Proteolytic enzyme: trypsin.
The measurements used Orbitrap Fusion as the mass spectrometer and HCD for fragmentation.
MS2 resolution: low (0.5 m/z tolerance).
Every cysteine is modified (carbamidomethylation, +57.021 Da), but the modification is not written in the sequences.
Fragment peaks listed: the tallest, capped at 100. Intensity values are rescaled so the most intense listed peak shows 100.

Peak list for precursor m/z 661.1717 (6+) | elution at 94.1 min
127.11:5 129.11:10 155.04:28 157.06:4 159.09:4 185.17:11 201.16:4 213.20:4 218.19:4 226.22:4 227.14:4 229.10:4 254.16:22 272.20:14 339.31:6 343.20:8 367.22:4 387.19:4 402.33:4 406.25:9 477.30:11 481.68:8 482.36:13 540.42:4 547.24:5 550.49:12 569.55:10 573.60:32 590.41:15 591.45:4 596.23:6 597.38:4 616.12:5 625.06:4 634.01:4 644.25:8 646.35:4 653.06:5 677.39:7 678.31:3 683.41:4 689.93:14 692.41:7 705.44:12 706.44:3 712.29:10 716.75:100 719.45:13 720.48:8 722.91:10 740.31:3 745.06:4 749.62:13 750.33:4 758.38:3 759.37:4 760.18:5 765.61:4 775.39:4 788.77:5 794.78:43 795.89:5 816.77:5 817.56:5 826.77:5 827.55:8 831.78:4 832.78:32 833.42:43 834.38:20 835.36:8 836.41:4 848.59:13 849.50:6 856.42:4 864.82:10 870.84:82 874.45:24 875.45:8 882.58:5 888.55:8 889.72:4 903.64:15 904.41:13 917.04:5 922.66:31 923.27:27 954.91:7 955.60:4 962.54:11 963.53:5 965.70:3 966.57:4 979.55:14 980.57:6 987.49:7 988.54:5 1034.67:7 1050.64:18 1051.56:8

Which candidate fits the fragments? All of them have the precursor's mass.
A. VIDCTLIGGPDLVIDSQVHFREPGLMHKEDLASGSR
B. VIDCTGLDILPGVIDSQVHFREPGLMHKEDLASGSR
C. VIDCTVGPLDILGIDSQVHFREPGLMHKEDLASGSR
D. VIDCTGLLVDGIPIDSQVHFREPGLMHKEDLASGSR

Result: B, VIDCTGLDILPGVIDSQVHFREPGLMHKEDLASGSR.

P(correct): 99%
Labelled peaks:
- a_2, 185.17
- b_2, 213.20
- y_4, 406.25
- y_5, 477.30
- y_10++, 550.49
- y_6, 590.41
- y_6 iso1, 591.45
- b_6, 646.35
- y_18+++, 689.93
- y_7, 705.44
- y_7 iso1, 706.44
- y_19+++, 722.91
- y_14++, 749.62
- b_7, 759.37
- y_21+++, 794.78
- y_22+++, 832.78
- b_8-H2O, 856.42
- y_23+++, 870.84
- b_8, 874.45
- b_8 iso1, 875.45
- y_24+++, 903.64
- y_25+++, 922.66
- y_9, 962.54
- y_9 iso1, 963.53
- b_9, 987.49
- b_9 iso1, 988.54